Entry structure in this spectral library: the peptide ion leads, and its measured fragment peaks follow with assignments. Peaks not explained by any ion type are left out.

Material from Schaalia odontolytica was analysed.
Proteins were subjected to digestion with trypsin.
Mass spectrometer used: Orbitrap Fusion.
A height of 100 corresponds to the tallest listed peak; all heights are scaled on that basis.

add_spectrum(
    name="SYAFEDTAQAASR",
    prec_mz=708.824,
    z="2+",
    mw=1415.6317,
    peakList=[(948.4371, 100, "y9"), (1095.5050, 87, "y10"), (1166.5421, 81, "y11"), (819.3948, 73, "y8"), (223.1074, 43, "a2"), (251.1022, 36, "b2"), (704.3685, 35, "y7"), (322.1393, 28, "b3"), (603.3204, 19, "y6"), (532.2839, 14, "y5"), (930.4270, 14, "y9-H2O"), (404.2252, 11, "y4"), (191.1175, 7, "int(AF-CO)"), (120.0807, 6, "imm(F)"), (219.1126, 6, "int(AF)"), (333.1875, 5, "y3"), (801.3848, 5, "y8-H2O"), (277.1186, 4, "int(FE)"), (136.0754, 4, "imm(Y)"), (1077.4886, 4, "y10-H2O"), (262.1508, 4, "y2"), (175.1187, 4, "y1"), (1148.5242, 4, "y11-H2O"), (441.2128, 3, "a4"), (249.1234, 2, "int(FE-CO)"), (469.2085, 2, "b4"), (348.1562, 2, "int(AFE)"), (1078.4769, 2, "y10-NH3"), (392.1465, 2, "int(FED)"), (539.2504, 2, "y10-H2O²⁺"), (515.2551, 1, "y5-NH3"), (304.1290, 1, "b3-H2O"), (235.1067, 1, "int(YA)"), (217.0818, 1, "int(DT)")]
)
Confidence: 99%

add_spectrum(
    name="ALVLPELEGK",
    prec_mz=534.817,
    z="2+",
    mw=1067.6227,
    peakList=[(672.3557, 100, "y6"), (785.4393, 43, "y7"), (884.5073, 38, "y8"), (185.1284, 22, "b2"), (284.1965, 19, "b3"), (157.1334, 17, "a2"), (469.2287, 8, "int(PELE)"), (446.2603, 7, "y4"), (654.3448, 5, "y6-H2O"), (185.1642, 5, "int(LV-CO)"), (340.1861, 4, "int(LPE)"), (333.1763, 3, "y3"), (767.4290, 3, "y7-H2O"), (575.3031, 3, "y5"), (213.1597, 3, "int(LV)"), (227.1024, 3, "int(PE)"), (129.1021, 2, "y1-H2O"), (204.1341, 2, "y2"), (315.1657, 2, "y3-H2O"), (526.2493, 2, "int(PELEG)"), (147.1127, 1, "y1"), (369.2852, 1, "a4"), (397.2798, 1, "b4")]
)
Confidence: 99%

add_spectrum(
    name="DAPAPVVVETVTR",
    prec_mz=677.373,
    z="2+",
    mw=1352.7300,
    peakList=[(999.5826, 100, "y9"), (803.4612, 25, "y7"), (704.3939, 13, "y6"), (1167.6713, 12, "y11"), (1070.6162, 11, "y10"), (284.1235, 7, "b3"), (902.5280, 7, "y8"), (605.3259, 6, "y5"), (169.0971, 4, "int(AP)"), (197.1284, 3, "int(PV)"), (169.1331, 3, "int(PV-CO)"), (141.1021, 3, "int(AP-CO)"), (355.1600, 3, "b4"), (296.1960, 2, "int(PVV)"), (476.2819, 2, "y4"), (365.2184, 1, "int(PAPV)"), (159.0766, 1, "a2")]
)
Confidence: 99%

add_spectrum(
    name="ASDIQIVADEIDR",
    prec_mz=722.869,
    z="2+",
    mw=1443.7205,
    peakList=[(817.4041, 100, "y7"), (930.4884, 76, "y8"), (1058.5476, 68, "y9"), (718.3358, 51, "y6"), (1041.5229, 26, "y9-NH3"), (274.1028, 25, "b3"), (532.2714, 15, "y4"), (359.1921, 15, "a4"), (647.2985, 15, "y5"), (256.0924, 13, "b3-H2O"), (515.2444, 12, "b5"), (387.1871, 12, "b4"), (1040.5331, 10, "y9-H2O"), (175.1187, 9, "y1"), (628.3275, 8, "b6"), (201.1231, 7, "int(DI-CO)"), (242.1496, 6, "int(IQ)"), (498.2216, 4, "b5-NH3"), (357.1765, 4, "int(DIQ)"), (497.2342, 4, "b5-H2O"), (1172.6404, 3, "y10 13C"), (403.2303, 3, "y3"), (1171.6272, 3, "y10"), (229.1177, 2, "int(DI)"), (610.3198, 2, "b6-H2O"), (444.2076, 2, "int(SDIQ)"), (290.1459, 2, "y2"), (487.2520, 2, "a5"), (159.0758, 2, "b2"), (600.3360, 1, "a6"), (214.1551, 1, "int(IQ-CO)"), (141.0659, 1, "b2-H2O"), (1286.6547, 1, "y11"), (355.2332, 1, "int(IQI)"), (701.3129, 1, "y6-NH3"), (316.1127, 1, "int(ADE)")]
)
Confidence: 99%

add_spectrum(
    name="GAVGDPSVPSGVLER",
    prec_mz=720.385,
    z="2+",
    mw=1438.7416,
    peakList=[(1040.5719, 100, "y10"), (757.4189, 73, "y7"), (1212.6199, 16, "y12"), (943.5194, 9, "y9"), (272.1233, 8, "int(VGD)"), (856.4877, 7, "y8"), (400.1816, 4, "b5"), (1155.6023, 4, "y11"), (683.3301, 3, "b8"), (228.1338, 3, "b3"), (665.3246, 3, "b8-H2O"), (266.1493, 3, "int(PSV-H2O)"), (284.1601, 2, "int(PSV)"), (175.1188, 2, "y1"), (584.2690, 2, "b7"), (372.1869, 2, "a5"), (185.0918, 2, "int(PS)"), (660.3668, 1, "y6"), (417.2459, 1, "y3"), (243.1330, 1, "int(LE)"), (285.1554, 1, "b4")]
)
Confidence: 90%